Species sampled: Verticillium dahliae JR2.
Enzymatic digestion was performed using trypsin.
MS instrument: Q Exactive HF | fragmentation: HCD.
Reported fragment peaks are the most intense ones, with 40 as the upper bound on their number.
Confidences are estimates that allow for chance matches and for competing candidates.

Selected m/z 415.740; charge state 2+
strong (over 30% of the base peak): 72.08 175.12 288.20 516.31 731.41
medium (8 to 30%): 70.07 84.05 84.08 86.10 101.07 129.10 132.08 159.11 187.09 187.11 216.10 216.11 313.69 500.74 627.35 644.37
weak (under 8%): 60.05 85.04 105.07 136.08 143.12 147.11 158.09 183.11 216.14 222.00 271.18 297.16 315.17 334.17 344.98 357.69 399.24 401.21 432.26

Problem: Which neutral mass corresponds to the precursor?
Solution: First m/z − 1.00728, then × 2: 829.465 Da.

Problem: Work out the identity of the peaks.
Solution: 175.12 = y1; 288.20 = y2; 516.31 = y4; 644.37 = y5; 731.41 = y6; 187.11 = b2; 315.17 = b3; 158.09 = y1-NH3; 271.18 = y2-NH3; 399.24 = y3-H2O; 627.35 = y5-NH3; 313.69 = y5-H2O^2+; 357.69 = y6-NH3^2+; 297.16 = b3-H2O; 159.11 = a2; 216.10 = internal-SQ; 60.05 = Imm-S; 72.08 = Imm-V; 84.05 = Imm-E-H2O; 86.10 = Imm-L/I; 101.07 = Imm-Q

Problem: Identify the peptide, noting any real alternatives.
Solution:
#1 VSQVEIR (prob. 99%)

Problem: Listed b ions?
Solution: b2 and b3.

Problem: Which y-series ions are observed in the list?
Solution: y1, y2, y4, y5 and y6.